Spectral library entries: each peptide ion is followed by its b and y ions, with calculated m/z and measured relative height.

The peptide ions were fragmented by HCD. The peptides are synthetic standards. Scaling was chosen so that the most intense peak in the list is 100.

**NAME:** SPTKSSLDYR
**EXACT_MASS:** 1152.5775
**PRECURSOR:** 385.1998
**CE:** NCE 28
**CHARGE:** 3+
175.12 = 9 (y1);
185.09 = 10 (b2);
207.62 = 1 (b4++);
227.11 = 2 (y3++);
251.14 = 2 (b5++);
283.65 = 3 (y4++);
286.14 = 1 (b3);
294.65 = 1 (b6++);
327.17 = 1 (y5++);
338.18 = 100 (y2);
351.20 = 2 (b7++);
408.71 = 1 (b8++);
414.23 = 3 (b4);
434.73 = 13 (y7++);
453.21 = 60 (y3);
485.25 = 30 (y8++);
490.24 = 6 (b9++);
501.27 = 3 (b5);
533.78 = 20 (y9++);
566.29 = 9 (y4);
588.30 = 4 (b6);
653.33 = 10 (y5);
701.38 = 1 (b7);
740.36 = 42 (y6);
868.45 = 6 (y7);
969.50 = 4 (y8);
979.47 = 1 (b9)

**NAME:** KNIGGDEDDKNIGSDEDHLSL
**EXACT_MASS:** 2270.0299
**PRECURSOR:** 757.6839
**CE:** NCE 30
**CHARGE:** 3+
110.07 = 100 (immonium H);
132.10 = 5 (y1);
219.13 = 23 (y2);
243.15 = 29 (b2);
332.22 = 6 (y3);
356.23 = 35 (b3);
413.25 = 9 (b4);
469.28 = 22 (y4);
470.27 = 6 (b5);
536.75 = 13 (b10++);
584.30 = 8 (y5);
593.77 = 58 (b11++);
600.28 = 3 (y11++);
650.31 = 28 (b12++);
664.33 = 5 (y12++);
678.82 = 6 (b13++);
713.35 = 12 (y6);
714.34 = 41 (b7);
721.84 = 7 (y13++);
722.34 = 8 (b14++);
779.85 = 12 (b15++);
828.37 = 11 (y7);
829.37 = 36 (b8);
844.37 = 6 (b16++);
901.89 = 81 (b17++);
915.41 = 16 (y8);
929.90 = 5 (y17++);
944.40 = 59 (b9);
958.41 = 20 (y18++);
970.42 = 39 (b18++);
972.43 = 88 (y9);
1014.95 = 11 (y19++);
1071.97 = 16 (y20++);
1072.49 = 42 (b10);
1085.51 = 25 (y10);
1199.55 = 15 (y11)

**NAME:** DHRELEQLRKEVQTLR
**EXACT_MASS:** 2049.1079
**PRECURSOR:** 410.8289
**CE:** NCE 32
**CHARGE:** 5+
175.12 = 58 (y1);
195.13 = 3 (y3++);
205.10 = 6 (b3++);
253.09 = 19 (b2);
269.62 = 11 (b4++);
288.20 = 53 (y2);
326.16 = 12 (b5++);
373.21 = 14 (y6++);
389.25 = 100 (y3);
390.69 = 18 (b6++);
393.21 = 18 (b9+++);
409.19 = 2 (b3);
435.91 = 7 (b10+++);
454.71 = 13 (b7++);
478.92 = 17 (b11+++);
511.26 = 3 (b8++);
511.94 = 4 (b12+++);
517.31 = 17 (y4);
538.24 = 3 (b4);
589.31 = 5 (b9++);
653.35 = 4 (b10++);
717.88 = 5 (b11++);
767.41 = 2 (b12++);
780.36 = 3 (b6)